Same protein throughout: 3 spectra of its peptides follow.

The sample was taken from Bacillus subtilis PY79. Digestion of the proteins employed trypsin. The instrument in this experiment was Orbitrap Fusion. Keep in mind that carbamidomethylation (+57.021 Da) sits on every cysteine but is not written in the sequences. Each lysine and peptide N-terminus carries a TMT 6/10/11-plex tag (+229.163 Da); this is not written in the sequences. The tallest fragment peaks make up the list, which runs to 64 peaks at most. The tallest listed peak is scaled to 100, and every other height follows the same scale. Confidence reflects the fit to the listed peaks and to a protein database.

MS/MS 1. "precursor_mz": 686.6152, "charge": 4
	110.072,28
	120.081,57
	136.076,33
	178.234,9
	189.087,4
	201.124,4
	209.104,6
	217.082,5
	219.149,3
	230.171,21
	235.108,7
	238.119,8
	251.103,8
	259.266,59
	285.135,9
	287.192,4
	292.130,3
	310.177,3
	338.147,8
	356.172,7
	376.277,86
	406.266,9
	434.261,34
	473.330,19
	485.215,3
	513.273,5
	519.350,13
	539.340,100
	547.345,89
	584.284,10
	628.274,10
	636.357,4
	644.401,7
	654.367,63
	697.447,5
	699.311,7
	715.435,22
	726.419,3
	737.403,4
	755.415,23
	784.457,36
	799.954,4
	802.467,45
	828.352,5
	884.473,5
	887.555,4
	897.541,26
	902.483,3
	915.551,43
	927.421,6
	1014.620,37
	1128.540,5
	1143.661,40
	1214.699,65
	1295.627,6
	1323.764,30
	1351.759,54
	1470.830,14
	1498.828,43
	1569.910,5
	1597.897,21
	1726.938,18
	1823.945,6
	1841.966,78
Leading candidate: GFIPASLVEAHFVEDFTDYK
Confidence in the match: 99%
Ions assigned:
	110.072,28 = imm. H
	120.081,57 = imm. F
	136.076,33 = imm. Y
	178.234,9 = unknown
	189.087,4 = internal TD-CO
	201.124,4 = internal SL
	209.104,6 = internal AH
	217.082,5 = internal TD
	219.149,3 = unknown
	230.171,21 = cleaved tag
	235.108,7 = unknown
	238.119,8 = unknown
	251.103,8 = unknown
	259.266,59 = unknown
	285.135,9 = internal HF
	287.192,4 = b1
	292.130,3 = unknown
	310.177,3 = unknown
	338.147,8 = internal EAH
	356.172,7 = internal AHF
	376.277,86 = y1
	406.266,9 = a2
	434.261,34 = b2
	473.330,19 = unknown
	485.215,3 = internal EAHF
	513.273,5 = unknown
	519.350,13 = a3
	539.340,100 = y2
	547.345,89 = b3
	584.284,10 = unknown
	628.274,10 = unknown
	636.357,4 = y3-H2O
	644.401,7 = b4
	654.367,63 = y3
	697.447,5 = unknown
	699.311,7 = unknown
	715.435,22 = b5
	726.419,3 = unknown
	737.403,4 = y4-H2O
	755.415,23 = y4
	784.457,36 = b6-H2O
	799.954,4 = unknown
	802.467,45 = b6
	828.352,5 = unknown
	884.473,5 = y5-H2O
	887.555,4 = a7
	897.541,26 = b7-H2O
	902.483,3 = y5
	915.551,43 = b7
	927.421,6 = unknown
	1014.620,37 = b8
	1128.540,5 = y7-H2O
	1143.661,40 = b9
	1214.699,65 = b10
	1295.627,6 = unknown
	1323.764,30 = a11
	1351.759,54 = b11
	1470.830,14 = a12
	1498.828,43 = b12
	1569.910,5 = a13
	1597.897,21 = b13
	1726.938,18 = b14
	1823.945,6 = b15-H2O
	1841.966,78 = b15

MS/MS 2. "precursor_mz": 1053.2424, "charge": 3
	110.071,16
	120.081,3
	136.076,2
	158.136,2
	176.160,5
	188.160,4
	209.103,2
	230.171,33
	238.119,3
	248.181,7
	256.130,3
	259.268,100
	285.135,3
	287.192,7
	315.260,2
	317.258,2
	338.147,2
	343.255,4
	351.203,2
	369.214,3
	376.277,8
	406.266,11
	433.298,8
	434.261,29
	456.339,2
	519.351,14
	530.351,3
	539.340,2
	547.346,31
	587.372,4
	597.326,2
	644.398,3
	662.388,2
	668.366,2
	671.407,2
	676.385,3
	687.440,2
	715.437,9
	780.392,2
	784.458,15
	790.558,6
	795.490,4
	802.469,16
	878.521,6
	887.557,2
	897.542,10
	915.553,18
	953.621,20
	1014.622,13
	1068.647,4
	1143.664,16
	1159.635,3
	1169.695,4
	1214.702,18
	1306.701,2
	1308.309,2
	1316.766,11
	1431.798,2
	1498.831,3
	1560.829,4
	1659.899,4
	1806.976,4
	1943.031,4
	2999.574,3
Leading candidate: GFIPASLVEAHFVEDFTDYKGK
Confidence in the match: 99%
Ions assigned:
	110.071,16 = imm. H
	120.081,3 = imm. F
	136.076,2 = imm. Y
	158.136,2 = unknown
	176.160,5 = unknown
	188.160,4 = unknown
	209.103,2 = internal AH
	230.171,33 = cleaved tag
	238.119,3 = internal PAS-H2O
	248.181,7 = unknown
	256.130,3 = internal PAS
	259.268,100 = unknown
	285.135,3 = internal HF
	287.192,7 = b1
	315.260,2 = unknown
	317.258,2 = unknown
	338.147,2 = internal EAH
	343.255,4 = unknown
	351.203,2 = unknown
	369.214,3 = internal IPAS
	376.277,8 = y1
	406.266,11 = a2
	433.298,8 = y2
	434.261,29 = b2
	456.339,2 = unknown
	519.351,14 = a3
	530.351,3 = unknown
	539.340,2 = unknown
	547.346,31 = b3
	587.372,4 = unknown
	597.326,2 = internal PASLVE
	644.398,3 = b4
	662.388,2 = unknown
	668.366,2 = unknown
	671.407,2 = unknown
	676.385,3 = b11^2
	687.440,2 = a5
	715.437,9 = b5
	780.392,2 = unknown
	784.458,15 = b6-H2O
	790.558,6 = y3
	795.490,4 = unknown
	802.469,16 = b6
	878.521,6 = unknown
	887.557,2 = a7
	897.542,10 = b7-H2O
	915.553,18 = b7
	953.621,20 = y4
	1014.622,13 = b8
	1068.647,4 = y5
	1143.664,16 = b9
	1159.635,3 = unknown
	1169.695,4 = y6
	1214.702,18 = b10
	1306.701,2 = unknown
	1308.309,2 = unknown
	1316.766,11 = y7
	1431.798,2 = y8
	1498.831,3 = b12
	1560.829,4 = y9
	1659.899,4 = y10
	1806.976,4 = y11
	1943.031,4 = unknown
	2999.574,3 = unknown

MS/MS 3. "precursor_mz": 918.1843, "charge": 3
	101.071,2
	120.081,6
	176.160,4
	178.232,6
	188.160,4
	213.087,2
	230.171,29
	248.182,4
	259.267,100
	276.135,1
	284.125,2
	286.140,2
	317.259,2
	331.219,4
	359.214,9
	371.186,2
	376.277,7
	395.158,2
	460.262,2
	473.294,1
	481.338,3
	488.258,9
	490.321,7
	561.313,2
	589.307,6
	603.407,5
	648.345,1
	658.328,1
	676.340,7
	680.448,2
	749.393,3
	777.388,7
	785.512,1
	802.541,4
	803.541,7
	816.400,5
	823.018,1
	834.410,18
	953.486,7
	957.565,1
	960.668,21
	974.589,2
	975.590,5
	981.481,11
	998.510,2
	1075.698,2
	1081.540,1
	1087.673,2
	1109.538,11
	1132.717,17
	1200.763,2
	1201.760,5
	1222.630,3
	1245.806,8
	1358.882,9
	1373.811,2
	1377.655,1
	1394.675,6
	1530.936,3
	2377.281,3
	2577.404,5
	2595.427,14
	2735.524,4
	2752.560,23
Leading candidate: EETSTGFQLGDLIGDKLNK
Confidence in the match: 99%
Ions assigned:
	101.071,2 = imm. Q
	120.081,6 = imm. F
	176.160,4 = unknown
	178.232,6 = unknown
	188.160,4 = unknown
	213.087,2 = unknown
	230.171,29 = cleaved tag
	248.182,4 = unknown
	259.267,100 = unknown
	276.135,1 = internal FQ
	284.125,2 = unknown
	286.140,2 = internal LGD
	317.259,2 = unknown
	331.219,4 = a1
	359.214,9 = b1
	371.186,2 = unknown
	376.277,7 = y1
	395.158,2 = unknown
	460.262,2 = a2
	473.294,1 = y2-NH3
	481.338,3 = unknown
	488.258,9 = b2
	490.321,7 = y2
	561.313,2 = a3
	589.307,6 = b3
	603.407,5 = y3
	648.345,1 = a4
	658.328,1 = b4-H2O
	676.340,7 = b4
	680.448,2 = unknown
	749.393,3 = a5
	777.388,7 = b5
	785.512,1 = unknown
	802.541,4 = unknown
	803.541,7 = unknown
	816.400,5 = b6-H2O
	823.018,1 = unknown
	834.410,18 = b6
	953.486,7 = a7
	957.565,1 = unknown
	960.668,21 = y4
	974.589,2 = unknown
	975.590,5 = unknown
	981.481,11 = b7
	998.510,2 = unknown
	1075.698,2 = y5
	1081.540,1 = a8
	1087.673,2 = unknown
	1109.538,11 = b8
	1132.717,17 = y6
	1200.763,2 = unknown
	1201.760,5 = unknown
	1222.630,3 = b9
	1245.806,8 = y7
	1358.882,9 = y8
	1373.811,2 = unknown
	1377.655,1 = b11-NH3
	1394.675,6 = b11
	1530.936,3 = y10
	2377.281,3 = b18
	2577.404,5 = unknown
	2595.427,14 = unknown
	2735.524,4 = unknown
	2752.560,23 = parent

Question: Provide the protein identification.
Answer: Small ribosomal subunit protein bS1 homolog (ypfD, P38494).

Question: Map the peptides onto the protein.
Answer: GFIPASLVEAHFVEDFTDYK (125-144), GFIPASLVEAHFVEDFTDYKGK (125-146), EETSTGFQLGDLIGDKLNK (362-380).

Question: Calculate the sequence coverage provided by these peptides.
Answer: 41 of 382 residues covered (11%).